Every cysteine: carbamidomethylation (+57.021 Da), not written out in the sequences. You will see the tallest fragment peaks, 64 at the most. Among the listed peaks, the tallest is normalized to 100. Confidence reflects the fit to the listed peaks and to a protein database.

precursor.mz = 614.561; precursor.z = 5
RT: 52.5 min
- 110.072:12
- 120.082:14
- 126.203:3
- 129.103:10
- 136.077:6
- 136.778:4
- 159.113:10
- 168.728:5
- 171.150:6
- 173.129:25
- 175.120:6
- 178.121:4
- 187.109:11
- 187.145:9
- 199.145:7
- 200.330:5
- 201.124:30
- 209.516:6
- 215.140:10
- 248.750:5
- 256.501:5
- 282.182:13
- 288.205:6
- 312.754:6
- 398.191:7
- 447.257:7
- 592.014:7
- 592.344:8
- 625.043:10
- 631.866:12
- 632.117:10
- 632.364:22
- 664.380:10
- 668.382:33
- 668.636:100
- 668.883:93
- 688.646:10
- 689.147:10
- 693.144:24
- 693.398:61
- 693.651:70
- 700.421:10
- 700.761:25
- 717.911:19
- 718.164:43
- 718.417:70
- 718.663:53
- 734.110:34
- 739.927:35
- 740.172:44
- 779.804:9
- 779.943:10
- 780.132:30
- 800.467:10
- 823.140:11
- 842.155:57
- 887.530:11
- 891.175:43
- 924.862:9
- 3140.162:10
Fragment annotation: y1 +R at 175.120 | y15++ at 887.530 | y15+++ at 592.014 | y16+++ +V at 625.043 | y18+++ +LL at 700.421 | y19+++ +T at 734.110 | y20+++ +H at 779.804 | b2 +LS at 201.124 | b3-H2O at 282.182 | a2 at 173.129 | imm H at 110.072 | imm F at 120.082 | y15+++ 13C at 592.344
Peptide call: LSVVFGEHTLLVTVSGQRVFVVKRQNR - 90%
Theoretical neutral mass: 3067.7407 Da
Intensity explained: 15%
From protein: Ragulator complex protein LAMTOR4 (LAMTOR4, Q0VGL1)

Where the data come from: The biological source of the sample is Homo sapiens. Enzyme used for proteolysis: trypsin. Fragmentation: HCD.